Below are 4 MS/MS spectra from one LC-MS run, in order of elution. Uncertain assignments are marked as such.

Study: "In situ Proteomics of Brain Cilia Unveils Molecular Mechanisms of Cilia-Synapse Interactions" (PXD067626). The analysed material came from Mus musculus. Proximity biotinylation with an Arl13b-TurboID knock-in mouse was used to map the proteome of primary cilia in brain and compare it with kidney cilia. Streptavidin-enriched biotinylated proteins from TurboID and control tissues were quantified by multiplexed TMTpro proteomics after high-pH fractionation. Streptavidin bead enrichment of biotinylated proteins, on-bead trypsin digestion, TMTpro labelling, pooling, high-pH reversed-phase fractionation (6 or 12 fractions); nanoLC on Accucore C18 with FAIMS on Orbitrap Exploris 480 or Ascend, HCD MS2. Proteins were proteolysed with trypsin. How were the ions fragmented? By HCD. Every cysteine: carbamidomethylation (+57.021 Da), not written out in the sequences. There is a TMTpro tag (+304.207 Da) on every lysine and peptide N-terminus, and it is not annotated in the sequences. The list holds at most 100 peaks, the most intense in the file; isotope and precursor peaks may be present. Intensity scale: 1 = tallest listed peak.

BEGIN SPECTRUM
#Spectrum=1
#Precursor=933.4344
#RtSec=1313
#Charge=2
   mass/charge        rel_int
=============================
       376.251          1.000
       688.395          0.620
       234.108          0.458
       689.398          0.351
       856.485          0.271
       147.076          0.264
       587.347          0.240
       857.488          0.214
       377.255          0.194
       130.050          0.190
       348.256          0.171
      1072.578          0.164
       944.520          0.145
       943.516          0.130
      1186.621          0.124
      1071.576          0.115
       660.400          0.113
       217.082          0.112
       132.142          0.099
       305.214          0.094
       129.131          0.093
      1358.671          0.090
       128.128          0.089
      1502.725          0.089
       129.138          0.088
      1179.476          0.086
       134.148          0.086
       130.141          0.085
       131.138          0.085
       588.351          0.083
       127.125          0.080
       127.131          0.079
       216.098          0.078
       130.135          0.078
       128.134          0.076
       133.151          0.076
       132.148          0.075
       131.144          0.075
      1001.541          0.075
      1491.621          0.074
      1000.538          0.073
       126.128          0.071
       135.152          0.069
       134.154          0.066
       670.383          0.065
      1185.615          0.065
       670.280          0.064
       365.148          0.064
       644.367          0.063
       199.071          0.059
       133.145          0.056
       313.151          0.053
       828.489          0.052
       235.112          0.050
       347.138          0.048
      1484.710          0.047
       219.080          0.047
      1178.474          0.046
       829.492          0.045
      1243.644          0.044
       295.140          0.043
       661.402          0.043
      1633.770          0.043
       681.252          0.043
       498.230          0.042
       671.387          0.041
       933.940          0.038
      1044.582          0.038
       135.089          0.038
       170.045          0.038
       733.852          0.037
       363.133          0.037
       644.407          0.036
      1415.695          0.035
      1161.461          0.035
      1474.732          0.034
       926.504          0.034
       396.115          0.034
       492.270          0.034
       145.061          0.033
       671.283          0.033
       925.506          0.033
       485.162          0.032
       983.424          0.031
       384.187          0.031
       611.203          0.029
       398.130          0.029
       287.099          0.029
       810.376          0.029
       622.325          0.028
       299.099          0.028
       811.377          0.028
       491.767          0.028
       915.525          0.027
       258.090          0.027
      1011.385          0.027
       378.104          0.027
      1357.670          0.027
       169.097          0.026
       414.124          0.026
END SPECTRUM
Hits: {"APNTPASGANGDGSMSQ": "99%"}
Error: -0.2 ppm | Matched intensity: 79% | Protein match: Protease 1 (P15636) | Location: 287-303 | Precursor neutral mass: 1864.854 Da
Ions assigned: 376.251 = b1 | 688.395 = b4 | 234.108 = y2 | 689.398 = b4 isotope | 856.485 = b6 | 147.076 = y1 | 587.347 = b3 | 857.488 = b6 isotope | 377.255 = b1 isotope | 348.256 = a1 | 944.520 = b7 isotope | 943.516 = b7 | 1071.576 = b9 | 660.400 = a4 | 217.082 = y2-NH3 | 132.142 = tag reporter | 305.214 = intact tag | 129.131 = tag reporter | 128.128 = tag reporter | 129.138 = tag reporter | 134.148 = tag reporter | 130.141 = tag reporter | 131.138 = tag reporter | 588.351 = b3 isotope | 127.125 = tag reporter | 127.131 = tag reporter | 216.098 = y2-H2O | 130.135 = tag reporter | 128.134 = tag reporter | 133.151 = tag reporter | 132.148 = tag reporter | 131.144 = tag reporter | 1001.541 = b8 isotope | 1000.538 = b8 | 126.128 = tag reporter | 135.152 = tag reporter | 134.154 = tag reporter | 670.383 = b4-H2O | 1185.615 = b10 | 365.148 = y3 | 133.145 = tag reporter | 313.151 = int PNT | 828.489 = a6 | 235.112 = y2 isotope | 347.138 = y3-H2O | 219.080 = int SM | 1178.474 = y13 | 829.492 = a6 isotope | 295.140 = int PNT-H2O | 661.402 = a4 isotope | 681.252 = y7 | 498.230 = int PASGAN | 671.387 = b4-H2O isotope | 363.133 = int GSMS | 926.504 = b7-H2O isotope | 145.061 = int SG | 925.506 = b7-H2O | 384.187 = int NTPA | 287.099 = int NGD | 915.525 = a7 | 1357.670 = b12 | 169.097 = int PA

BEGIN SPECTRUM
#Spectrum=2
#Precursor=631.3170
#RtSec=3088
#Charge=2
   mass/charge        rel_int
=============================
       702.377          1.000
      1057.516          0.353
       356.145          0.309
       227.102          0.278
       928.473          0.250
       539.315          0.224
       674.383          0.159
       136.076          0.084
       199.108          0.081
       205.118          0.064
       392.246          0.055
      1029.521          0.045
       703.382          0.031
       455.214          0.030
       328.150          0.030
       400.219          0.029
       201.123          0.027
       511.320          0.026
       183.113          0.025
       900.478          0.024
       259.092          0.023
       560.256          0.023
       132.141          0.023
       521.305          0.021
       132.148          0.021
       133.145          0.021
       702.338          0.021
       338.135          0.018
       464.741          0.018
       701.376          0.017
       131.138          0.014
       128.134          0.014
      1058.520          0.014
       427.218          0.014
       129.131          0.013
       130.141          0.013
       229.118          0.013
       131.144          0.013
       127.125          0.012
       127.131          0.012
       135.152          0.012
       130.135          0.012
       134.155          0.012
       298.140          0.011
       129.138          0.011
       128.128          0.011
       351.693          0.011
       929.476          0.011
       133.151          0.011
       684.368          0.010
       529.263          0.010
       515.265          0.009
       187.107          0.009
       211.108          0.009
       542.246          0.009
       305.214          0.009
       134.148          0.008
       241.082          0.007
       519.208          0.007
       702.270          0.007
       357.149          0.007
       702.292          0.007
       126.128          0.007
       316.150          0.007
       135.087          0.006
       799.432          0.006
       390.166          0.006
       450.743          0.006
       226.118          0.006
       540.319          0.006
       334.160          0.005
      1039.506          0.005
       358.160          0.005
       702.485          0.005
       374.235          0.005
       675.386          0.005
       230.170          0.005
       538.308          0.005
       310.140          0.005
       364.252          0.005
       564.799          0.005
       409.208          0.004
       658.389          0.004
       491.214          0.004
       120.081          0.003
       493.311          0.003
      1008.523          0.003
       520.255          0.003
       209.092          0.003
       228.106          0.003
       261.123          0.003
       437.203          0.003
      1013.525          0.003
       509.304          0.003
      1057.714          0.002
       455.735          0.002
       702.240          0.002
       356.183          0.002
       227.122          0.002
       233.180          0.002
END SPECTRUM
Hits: {"SFYPEEVS": "98%"}
Error: -0.3 ppm | Matched intensity: 92% | Protein match: Heat shock cognate 71 kDa protein (Hspa8, P63017) | Location: 113-120 | Precursor neutral mass: 1260.619 Da
Ions assigned: 702.377 = b3 | 1057.516 = b6 | 356.145 = int PEE | 227.102 = int PE | 928.473 = b5 | 539.315 = b2 | 674.383 = a3 | 136.076 = immonium Y | 199.108 = int PE-CO | 205.118 = y2 | 392.246 = b1 | 1029.521 = a6 | 703.382 = b3 isotope | 455.214 = int PEEV | 201.123 = int EV-CO | 511.320 = a2 | 900.478 = a5 | 259.092 = int EE | 560.256 = y5 | 132.141 = tag reporter | 521.305 = b2-H2O | 132.148 = tag reporter | 133.145 = tag reporter | 338.135 = int PEE-H2O | 131.138 = tag reporter | 128.134 = tag reporter | 1058.520 = b6 isotope | 129.131 = tag reporter | 130.141 = tag reporter | 229.118 = int EV | 131.144 = tag reporter | 127.125 = tag reporter | 127.131 = tag reporter | 135.152 = tag reporter | 130.135 = tag reporter | 134.155 = tag reporter | 129.138 = tag reporter | 128.128 = tag reporter | 929.476 = b5 isotope | 133.151 = tag reporter | 684.368 = b3-H2O | 187.107 = y2-H2O | 211.108 = int EV-H2O | 542.246 = y5-H2O | 305.214 = intact tag | 134.148 = tag reporter | 241.082 = int EE-H2O | 519.208 = int YPEE | 357.149 = int PEE isotope | 126.128 = tag reporter | 316.150 = y3-H2O | 799.432 = b4 | 390.166 = int YPE | 540.319 = b2 isotope | 334.160 = y3 | 1039.506 = b6-H2O | 358.160 = int EEV | 675.386 = a3 isotope | 364.252 = a1 | 120.081 = immonium F | 209.092 = int PE-H2O | 228.106 = int PE isotope | 261.123 = int YP

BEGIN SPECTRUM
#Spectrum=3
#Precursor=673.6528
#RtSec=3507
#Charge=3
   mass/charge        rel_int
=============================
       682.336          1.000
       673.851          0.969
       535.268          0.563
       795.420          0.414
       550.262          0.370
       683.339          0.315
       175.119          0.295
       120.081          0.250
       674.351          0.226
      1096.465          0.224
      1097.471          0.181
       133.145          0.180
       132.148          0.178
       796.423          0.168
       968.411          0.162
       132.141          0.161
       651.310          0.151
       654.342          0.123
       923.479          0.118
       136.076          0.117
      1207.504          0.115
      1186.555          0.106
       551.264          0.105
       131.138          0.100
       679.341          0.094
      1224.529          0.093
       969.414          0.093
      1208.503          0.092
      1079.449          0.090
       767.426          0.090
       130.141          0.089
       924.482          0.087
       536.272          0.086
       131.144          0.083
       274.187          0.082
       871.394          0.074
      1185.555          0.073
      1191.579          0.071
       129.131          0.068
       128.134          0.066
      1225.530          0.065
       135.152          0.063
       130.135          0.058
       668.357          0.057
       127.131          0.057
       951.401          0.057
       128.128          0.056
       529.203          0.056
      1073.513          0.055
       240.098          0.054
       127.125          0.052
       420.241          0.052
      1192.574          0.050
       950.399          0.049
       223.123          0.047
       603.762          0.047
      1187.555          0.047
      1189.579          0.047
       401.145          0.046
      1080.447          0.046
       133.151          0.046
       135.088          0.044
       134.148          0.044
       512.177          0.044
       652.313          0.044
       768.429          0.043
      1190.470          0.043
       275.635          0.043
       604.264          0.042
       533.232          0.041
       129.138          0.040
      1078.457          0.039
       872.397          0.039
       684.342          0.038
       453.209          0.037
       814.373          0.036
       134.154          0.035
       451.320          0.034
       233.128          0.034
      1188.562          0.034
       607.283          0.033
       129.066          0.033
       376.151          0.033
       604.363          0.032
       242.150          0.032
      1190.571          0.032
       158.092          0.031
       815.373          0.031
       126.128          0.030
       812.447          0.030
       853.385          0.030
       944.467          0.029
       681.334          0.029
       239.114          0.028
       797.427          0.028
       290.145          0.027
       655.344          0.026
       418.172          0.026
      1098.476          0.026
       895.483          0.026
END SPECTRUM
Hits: {"DDFLQQN(-17.03)GYTPYDR": "45%", "DDFLQQ(-17.03)NGYTPYDR": "30%"}
The site of the modification is ambiguous.
Precursor neutral mass: 2017.937 Da
Ions assigned, assuming the first: 682.336 = b3 | 535.268 = b2 | 795.420 = b4 | 550.262 = y4 | 683.339 = b3 isotope | 175.119 = y1 | 120.081 = immonium F | 1096.465 = y9 | 1097.471 = y9 isotope | 133.145 = tag reporter | 132.148 = tag reporter | 796.423 = b4 isotope | 968.411 = y8 | 132.141 = tag reporter | 651.310 = y5 | 654.342 = a3 | 923.479 = b5 | 136.076 = immonium Y | 1207.504 = y10-NH3 | 551.264 = y4 isotope | 131.138 = tag reporter | 1224.529 = y10 | 969.414 = y8 isotope | 1208.503 = y10-NH3 isotope | 1079.449 = y9-NH3 | 767.426 = a4 | 130.141 = tag reporter | 924.482 = b5 isotope | 536.272 = b2 isotope | 131.144 = tag reporter | 871.394 = y7 | 129.131 = tag reporter | 128.134 = tag reporter | 1225.530 = y10 isotope | 135.152 = tag reporter | 130.135 = tag reporter | 127.131 = tag reporter | 951.401 = y8-H2O isotope | 128.128 = tag reporter | 127.125 = tag reporter | 420.241 = b1 | 950.399 = y8-H2O | 603.762 = y10-H2O++ | 1080.447 = y9-NH3 isotope | 133.151 = tag reporter | 134.148 = tag reporter | 652.313 = y5 isotope | 768.429 = a4 isotope | 275.635 = y4++ | 604.264 = y10-H2O++ isotope | 533.232 = y4-NH3 | 129.138 = tag reporter | 1078.457 = y9-H2O | 872.397 = y7 isotope | 684.342 = b3 2nd isotope | 453.209 = y3 | 814.373 = y6 | 134.154 = tag reporter | 376.151 = int PYD | 242.150 = int LQ | 158.092 = y1-NH3 | 815.373 = y6 isotope | 126.128 = tag reporter | 853.385 = y7-H2O | 797.427 = b4 2nd isotope | 290.145 = y2 | 655.344 = a3 isotope | 1098.476 = y9 2nd isotope | 895.483 = a5

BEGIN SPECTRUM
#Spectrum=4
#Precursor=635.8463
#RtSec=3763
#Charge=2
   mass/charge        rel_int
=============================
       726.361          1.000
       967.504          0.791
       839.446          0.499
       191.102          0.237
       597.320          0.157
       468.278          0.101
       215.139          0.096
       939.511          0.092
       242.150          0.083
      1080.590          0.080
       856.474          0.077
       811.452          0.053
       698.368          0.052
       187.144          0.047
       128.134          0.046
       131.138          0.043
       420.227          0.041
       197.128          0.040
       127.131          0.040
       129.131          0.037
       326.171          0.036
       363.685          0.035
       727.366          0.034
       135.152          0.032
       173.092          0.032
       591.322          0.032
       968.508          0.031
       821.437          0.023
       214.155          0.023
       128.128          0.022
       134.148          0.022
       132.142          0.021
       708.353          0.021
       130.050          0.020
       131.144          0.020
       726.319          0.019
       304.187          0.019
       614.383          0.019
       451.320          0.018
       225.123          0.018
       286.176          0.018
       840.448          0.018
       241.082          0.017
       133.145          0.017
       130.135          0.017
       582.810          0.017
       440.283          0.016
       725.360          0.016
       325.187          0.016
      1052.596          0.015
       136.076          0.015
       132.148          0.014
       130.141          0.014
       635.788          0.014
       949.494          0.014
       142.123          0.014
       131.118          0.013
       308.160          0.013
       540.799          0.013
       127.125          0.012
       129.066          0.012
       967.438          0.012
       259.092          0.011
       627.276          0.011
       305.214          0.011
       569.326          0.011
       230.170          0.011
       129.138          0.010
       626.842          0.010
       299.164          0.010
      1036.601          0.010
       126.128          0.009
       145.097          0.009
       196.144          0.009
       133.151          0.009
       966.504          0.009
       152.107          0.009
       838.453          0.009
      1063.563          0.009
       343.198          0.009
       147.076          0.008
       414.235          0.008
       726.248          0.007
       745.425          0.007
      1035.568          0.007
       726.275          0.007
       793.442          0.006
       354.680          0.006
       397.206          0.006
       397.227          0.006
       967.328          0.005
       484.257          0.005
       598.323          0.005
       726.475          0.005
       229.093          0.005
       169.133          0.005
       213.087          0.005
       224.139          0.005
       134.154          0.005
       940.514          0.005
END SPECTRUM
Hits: {"YEELQITA": "99%"}
Error: +0.3 ppm | Matched intensity: 87% | Precursor neutral mass: 1269.678 Da
Ions assigned: 726.361 = b3 | 967.504 = b5 | 839.446 = b4 | 191.102 = y2 | 597.320 = b2 | 468.278 = b1 | 215.139 = int IT | 939.511 = a5 | 242.150 = int LQ | 1080.590 = b6 | 811.452 = a4 | 698.368 = a3 | 187.144 = int IT-CO | 128.134 = tag reporter | 131.138 = tag reporter | 197.128 = int IT-H2O | 127.131 = tag reporter | 129.131 = tag reporter | 727.366 = b3 isotope | 135.152 = tag reporter | 173.092 = y2-H2O | 968.508 = b5 isotope | 821.437 = b4-H2O | 214.155 = int LQ-CO | 128.128 = tag reporter | 134.148 = tag reporter | 132.142 = tag reporter | 708.353 = b3-H2O | 131.144 = tag reporter | 304.187 = y3 | 286.176 = y3-H2O | 840.448 = b4 isotope | 241.082 = int EE-H2O | 133.145 = tag reporter | 130.135 = tag reporter | 440.283 = a1 | 325.187 = int QIT-H2O | 1052.596 = a6 | 136.076 = immonium Y | 132.148 = tag reporter | 130.141 = tag reporter | 949.494 = b5-H2O | 127.125 = tag reporter | 259.092 = int EE | 305.214 = intact tag | 569.326 = a2 | 129.138 = tag reporter | 626.842 = precursor-H2O++ | 126.128 = tag reporter | 133.151 = tag reporter | 1063.563 = b6-NH3 | 343.198 = int QIT | 414.235 = y4-H2O | 598.323 = b2 isotope | 134.154 = tag reporter | 940.514 = a5 isotope